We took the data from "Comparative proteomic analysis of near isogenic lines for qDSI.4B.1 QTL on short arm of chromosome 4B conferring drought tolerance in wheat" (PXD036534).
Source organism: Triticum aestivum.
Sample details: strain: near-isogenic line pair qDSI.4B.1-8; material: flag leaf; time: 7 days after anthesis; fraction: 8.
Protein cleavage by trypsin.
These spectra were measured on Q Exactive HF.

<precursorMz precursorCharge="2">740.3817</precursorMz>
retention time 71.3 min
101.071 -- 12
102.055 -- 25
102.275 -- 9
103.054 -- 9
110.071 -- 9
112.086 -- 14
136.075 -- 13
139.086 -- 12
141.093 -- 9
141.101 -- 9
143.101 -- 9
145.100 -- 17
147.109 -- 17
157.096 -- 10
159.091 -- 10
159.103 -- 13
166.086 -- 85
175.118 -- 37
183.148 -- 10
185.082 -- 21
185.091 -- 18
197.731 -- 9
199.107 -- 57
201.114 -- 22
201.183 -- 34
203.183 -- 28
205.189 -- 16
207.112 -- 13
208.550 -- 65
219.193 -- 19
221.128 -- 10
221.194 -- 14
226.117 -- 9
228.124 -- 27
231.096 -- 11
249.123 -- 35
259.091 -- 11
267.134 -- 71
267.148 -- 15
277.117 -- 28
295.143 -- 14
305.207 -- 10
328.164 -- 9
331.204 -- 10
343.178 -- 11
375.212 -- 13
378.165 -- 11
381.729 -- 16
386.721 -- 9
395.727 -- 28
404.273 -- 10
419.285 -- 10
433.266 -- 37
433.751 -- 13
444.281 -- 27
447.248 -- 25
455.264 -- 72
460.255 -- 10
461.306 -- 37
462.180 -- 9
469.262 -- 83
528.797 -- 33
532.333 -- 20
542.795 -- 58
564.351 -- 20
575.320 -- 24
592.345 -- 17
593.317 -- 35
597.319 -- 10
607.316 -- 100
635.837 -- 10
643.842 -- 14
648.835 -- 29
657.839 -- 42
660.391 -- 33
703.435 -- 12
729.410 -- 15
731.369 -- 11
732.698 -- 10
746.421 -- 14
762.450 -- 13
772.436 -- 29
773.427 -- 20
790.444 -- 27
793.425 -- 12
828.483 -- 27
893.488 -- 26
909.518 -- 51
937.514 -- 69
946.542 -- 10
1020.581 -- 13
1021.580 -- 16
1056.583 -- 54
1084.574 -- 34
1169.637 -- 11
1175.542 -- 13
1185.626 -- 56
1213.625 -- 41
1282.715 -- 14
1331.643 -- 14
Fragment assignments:
mz,ion
166.086,y1 +F
267.134,y2 +T
461.306,b1 +[iTRAQ8plex]-R
592.345,b2 +M
790.444,b4 +PT
395.727,b4^2
937.514,b5 +F
469.262,b5^2
1084.574,b6 +F
542.795,b6^2
1213.625,b7 +E
607.316,b7^2
657.839,b8^2 +T
249.123,y2-18
378.165,y3-18
575.320,b2-17
772.436,b4-18
773.427,b4-17
386.721,b4-18^2
460.255,b5-18^2
648.835,b8-18^2
564.351,a2
762.450,a4
909.518,a5
1056.583,a6
1185.626,a7
731.369,parent-18^2
102.055,E immonium
112.086,R-17 immonium
305.207,cleaved tag
Sequences that fit:
* [iTRAQ8plex]-RMPTFFETF (99%)
Modified residues: an iTRAQ 8-plex tag on the N-terminus
Chemical formula: C63[13C]7H102N15[15N]O17S
Theoretical neutral mass: 1478.7535 Da
Share of listed intensity explained: 47%
Measured neutral mass: 1478.749 Da
Peptide ends: one end was not made by the enzyme